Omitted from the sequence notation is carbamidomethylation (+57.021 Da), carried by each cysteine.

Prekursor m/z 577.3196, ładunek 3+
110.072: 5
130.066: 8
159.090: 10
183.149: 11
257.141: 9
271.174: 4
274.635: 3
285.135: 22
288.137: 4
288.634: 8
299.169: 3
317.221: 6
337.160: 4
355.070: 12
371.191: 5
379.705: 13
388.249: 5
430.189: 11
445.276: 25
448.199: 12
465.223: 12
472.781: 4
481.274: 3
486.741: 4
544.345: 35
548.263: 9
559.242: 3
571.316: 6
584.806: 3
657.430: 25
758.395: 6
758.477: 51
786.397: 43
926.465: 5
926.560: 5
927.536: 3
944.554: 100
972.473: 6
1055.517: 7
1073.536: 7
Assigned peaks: [(110.07, "imm H"), (159.09, "imm W"), (257.14, "a2"), (285.14, "b2"), (288.63, "b4(2+)"), (299.17, "GAGI internal"), (317.22, "y3"), (337.16, "b5(2+)"), (388.25, "y4"), (430.19, "b3-H2O"), (445.28, "y5"), (448.20, "b3"), (472.78, "y9(2+)"), (486.74, "b7(2+)"), (544.35, "y6"), (571.32, "precursor-H2O(3+)"), (584.81, "b9-H2O(2+)"), (657.43, "y7"), (758.40, "a6"), (758.48, "y8"), (786.40, "b6"), (927.54, "y9-NH3"), (944.55, "y9"), (972.47, "b7"), (1055.52, "b8-H2O"), (1073.54, "b8")]
Best hit: HFYQPIWTLVGAGIK
Confidence in the match: very strong
PTMs: none
Chemical formula: C85H124N20O19
Theoretical neutral mass: 1728.9352 Da
Precursor mass error: +1.0 ppm
Intensity explained: 81%
Precursor neutral mass: 1728.937 Da
Residues the ladder does not order: H1-F2, G13-K15

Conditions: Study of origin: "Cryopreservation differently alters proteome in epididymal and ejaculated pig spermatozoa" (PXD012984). Sampled organism(s): Sus scrofa domesticus. Sample conditions: material: spermatozoa. Digested with trypsin. The instrument in this experiment was TripleTOF 5600.